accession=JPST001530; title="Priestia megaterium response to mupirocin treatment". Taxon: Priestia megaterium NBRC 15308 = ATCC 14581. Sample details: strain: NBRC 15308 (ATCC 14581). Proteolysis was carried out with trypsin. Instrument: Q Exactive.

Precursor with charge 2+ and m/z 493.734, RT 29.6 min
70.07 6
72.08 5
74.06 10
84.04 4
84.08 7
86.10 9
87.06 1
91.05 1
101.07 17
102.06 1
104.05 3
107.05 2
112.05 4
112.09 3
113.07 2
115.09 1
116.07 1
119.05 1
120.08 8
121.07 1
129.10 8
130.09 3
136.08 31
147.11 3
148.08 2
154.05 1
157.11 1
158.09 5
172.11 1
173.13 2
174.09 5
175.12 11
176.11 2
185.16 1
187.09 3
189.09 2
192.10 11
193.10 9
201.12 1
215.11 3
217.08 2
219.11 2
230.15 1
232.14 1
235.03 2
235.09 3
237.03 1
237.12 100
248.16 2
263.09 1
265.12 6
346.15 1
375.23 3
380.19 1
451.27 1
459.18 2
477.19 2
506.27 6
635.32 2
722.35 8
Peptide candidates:
  TYSEMSLR 99%
Modifications: none | Chemical formula: C41H67N11O15S | Calculated monoisotopic mass: 985.4539 Da | Intensity explained: 62% | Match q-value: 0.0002 | Source protein: Shikimate kinase (aroK, A0A0B6AKD1) | Species: Priestia megaterium | Observed mass: 985.453 Da | Stretches of unproven order: T1-Y2, S6-L7
Fragment matches: a1 = 74.06; immonium E-H2O = 84.04; immonium L/I = 86.10; immonium E = 102.06; immonium M = 104.05; immonium R-NH3 = 112.09; immonium Y = 136.08; y1-H2O = 157.11; y1-NH3 = 158.09; internal SL-CO = 173.13; y1 = 175.12; internal SE-CO = 189.09; internal SL = 201.12; internal SE = 217.08; a2 = 237.12; b2 = 265.12; y3 = 375.23; y4 = 506.27; y5 = 635.32; y6 = 722.35